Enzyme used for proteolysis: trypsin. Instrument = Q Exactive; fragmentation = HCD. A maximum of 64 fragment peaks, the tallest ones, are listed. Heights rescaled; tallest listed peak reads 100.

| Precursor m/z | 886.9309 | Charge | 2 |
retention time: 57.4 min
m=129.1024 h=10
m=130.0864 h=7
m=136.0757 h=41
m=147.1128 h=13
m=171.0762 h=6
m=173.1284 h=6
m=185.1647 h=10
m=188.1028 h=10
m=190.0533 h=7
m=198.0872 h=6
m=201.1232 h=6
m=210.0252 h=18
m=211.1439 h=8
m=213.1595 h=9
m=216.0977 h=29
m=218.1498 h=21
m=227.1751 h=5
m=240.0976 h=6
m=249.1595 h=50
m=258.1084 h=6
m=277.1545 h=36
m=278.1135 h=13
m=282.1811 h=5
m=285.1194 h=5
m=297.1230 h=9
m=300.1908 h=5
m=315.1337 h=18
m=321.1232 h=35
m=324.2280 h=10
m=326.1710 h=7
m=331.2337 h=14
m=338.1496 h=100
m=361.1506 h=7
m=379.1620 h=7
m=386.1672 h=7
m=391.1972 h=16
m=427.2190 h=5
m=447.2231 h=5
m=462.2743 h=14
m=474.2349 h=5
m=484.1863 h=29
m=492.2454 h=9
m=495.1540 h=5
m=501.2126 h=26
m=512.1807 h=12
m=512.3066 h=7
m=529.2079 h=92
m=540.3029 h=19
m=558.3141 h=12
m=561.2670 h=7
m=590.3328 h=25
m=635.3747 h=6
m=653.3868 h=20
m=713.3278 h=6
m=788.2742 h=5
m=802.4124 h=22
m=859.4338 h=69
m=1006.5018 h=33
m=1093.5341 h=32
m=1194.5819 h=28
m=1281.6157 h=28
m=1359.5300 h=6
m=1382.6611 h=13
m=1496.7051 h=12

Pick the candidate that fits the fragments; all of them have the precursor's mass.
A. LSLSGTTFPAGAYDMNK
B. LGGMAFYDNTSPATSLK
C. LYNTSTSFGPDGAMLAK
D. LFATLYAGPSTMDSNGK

C, LYNTSTSFGPDGAMLAK. For the b and y ions, the match counts are 2 for A, 1 for B, 16 for C and 1 for D.

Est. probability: 99%
Fragment assignments:
129.1024,y1-H2O
130.0864,y1-NH3
136.0757,immonium Y
147.1128,y1
188.1028,int(NT-CO)
198.0872,int(NT-H2O)
201.1232,y2-NH3
216.0977,int(NT)
218.1498,y2
249.1595,a2
277.1545,b2
278.1135,int(YN)
331.2337,y3
361.1506,int(YNT-H2O)
379.1620,int(YNT)
391.1972,b3
462.2743,y4
474.2349,b4-H2O
492.2454,b4
561.2670,b5-H2O
590.3328,y6
802.4124,y8
859.4338,y9
1006.5018,y10
1093.5341,y11
1194.5819,y12
1281.6157,y13
1382.6611,y14
1496.7051,y15